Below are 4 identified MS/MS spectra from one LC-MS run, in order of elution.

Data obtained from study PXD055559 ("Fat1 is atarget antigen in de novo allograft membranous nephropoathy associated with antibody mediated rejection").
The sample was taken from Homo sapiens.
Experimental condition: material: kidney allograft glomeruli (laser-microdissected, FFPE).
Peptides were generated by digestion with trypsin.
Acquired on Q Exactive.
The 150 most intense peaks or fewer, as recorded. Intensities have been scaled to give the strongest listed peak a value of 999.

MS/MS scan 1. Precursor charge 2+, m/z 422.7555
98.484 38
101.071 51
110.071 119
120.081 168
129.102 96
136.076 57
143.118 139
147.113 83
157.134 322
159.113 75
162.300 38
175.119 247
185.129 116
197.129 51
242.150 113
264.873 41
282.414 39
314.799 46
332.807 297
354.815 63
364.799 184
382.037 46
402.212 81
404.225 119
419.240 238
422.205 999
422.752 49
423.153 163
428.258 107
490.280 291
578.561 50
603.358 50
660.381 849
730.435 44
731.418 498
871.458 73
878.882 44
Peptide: LAGLAPFR
Estimated probability: 0.99
Molecular formula: C40H65N11O9
Fragment ions:
y6	660.381
y7	731.418
a2	157.134
y4	490.280
y1	175.119
y3	419.240
imm(F)	120.081
b2	185.129
b3	242.150
y3-NH3	402.212
y5	603.358
parent++	422.752

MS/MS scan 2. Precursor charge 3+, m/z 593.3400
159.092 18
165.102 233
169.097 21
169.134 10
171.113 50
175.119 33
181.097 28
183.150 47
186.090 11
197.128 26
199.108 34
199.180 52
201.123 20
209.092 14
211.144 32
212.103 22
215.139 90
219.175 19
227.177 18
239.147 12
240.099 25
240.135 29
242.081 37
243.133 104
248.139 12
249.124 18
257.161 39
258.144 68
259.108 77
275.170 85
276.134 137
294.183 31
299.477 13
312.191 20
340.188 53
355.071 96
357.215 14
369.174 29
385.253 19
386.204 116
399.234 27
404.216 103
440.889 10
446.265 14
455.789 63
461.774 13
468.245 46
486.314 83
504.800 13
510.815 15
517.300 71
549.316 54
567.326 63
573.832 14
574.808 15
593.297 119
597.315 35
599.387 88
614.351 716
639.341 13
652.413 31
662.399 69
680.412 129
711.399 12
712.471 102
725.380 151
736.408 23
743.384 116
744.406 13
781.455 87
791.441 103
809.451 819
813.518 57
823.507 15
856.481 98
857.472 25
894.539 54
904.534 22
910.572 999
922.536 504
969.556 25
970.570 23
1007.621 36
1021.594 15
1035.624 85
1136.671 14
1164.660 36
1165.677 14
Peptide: EIRPALELLEPIEQK
Estimated probability: 0.99
Molecular formula: C80H136N20O25
Fragment ions:
b7	809.451
y5	614.351
b8	922.536
y6-H2O	725.380
b6	680.412
y6	743.384
y3-H2O	386.204
b2	243.133
b7-H2O	791.441
y3	404.216
y7	856.481
a2	215.139
a7	781.455
b9	1035.624
y2	275.170
y4	517.300
b6-H2O	662.399
y2-NH3	258.144
b5	567.326
b5-H2O	549.316
a8	894.539
LEP internal	340.188
LL-CO internal	199.180
PI-CO internal	183.150
PIEQ internal	468.245
y2-H2O	257.161
b10	1164.660
a9	1007.621
y5-NH3	597.315
PI internal	211.144
a6	652.413
b4-NH3++	240.135
b3	399.234
y8	969.556
b8-H2O	904.534
PA internal	169.097
LL internal	227.177
a10	1136.671
b10-H2O++	573.832
b8++	461.774
Probably mixed in: FQPTLLTLPR [z=2] - y1 175.119, b2 276.134, y3 385.253, y5 599.387, y6 712.471, y7 813.518, y8 910.572

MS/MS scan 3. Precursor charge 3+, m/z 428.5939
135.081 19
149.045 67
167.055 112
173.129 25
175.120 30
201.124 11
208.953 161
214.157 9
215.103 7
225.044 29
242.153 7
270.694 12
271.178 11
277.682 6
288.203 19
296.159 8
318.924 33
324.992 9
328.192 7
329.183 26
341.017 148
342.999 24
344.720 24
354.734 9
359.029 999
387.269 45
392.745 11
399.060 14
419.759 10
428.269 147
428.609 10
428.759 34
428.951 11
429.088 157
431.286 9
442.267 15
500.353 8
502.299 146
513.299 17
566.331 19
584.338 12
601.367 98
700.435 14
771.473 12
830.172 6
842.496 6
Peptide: TVQIAAVVDVIR
Estimated probability: 0.99
Molecular formula: C57H102N16O17
Fragment ions:
y4	502.299
y5	601.367
y3	387.269
y1	175.120
b3	329.183
a2	173.129
y2	288.203
b6-H2O	566.331
b5	513.299
b4	442.267
y6	700.435
b6	584.338
y7	771.473
y2-NH3	271.178
b2	201.124

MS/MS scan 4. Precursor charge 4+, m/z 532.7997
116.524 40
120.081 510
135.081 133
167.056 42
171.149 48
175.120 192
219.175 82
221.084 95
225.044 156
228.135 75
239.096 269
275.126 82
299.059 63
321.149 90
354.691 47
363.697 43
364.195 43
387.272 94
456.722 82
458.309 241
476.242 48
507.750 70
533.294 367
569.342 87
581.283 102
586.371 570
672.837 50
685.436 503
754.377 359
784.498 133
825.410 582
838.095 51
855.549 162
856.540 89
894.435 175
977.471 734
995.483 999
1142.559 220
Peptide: HHHTQIASTFIAVVQAIVR
Estimated probability: 0.99
Molecular formula: C96H154N30O25
Fragment ions:
b9-H2O	995.483
b7	825.410
y5	586.371
imm(F)	120.081
y6	685.436
b6	754.377
y4	458.309
b10-H2O	1142.559
y1	175.120
b8-H2O	894.435
y8	855.549
y7	784.498
y3	387.272
b5++	321.149
y5-NH3	569.342
b2	275.126
b8++	456.722
VQ internal	228.135
b12++	672.837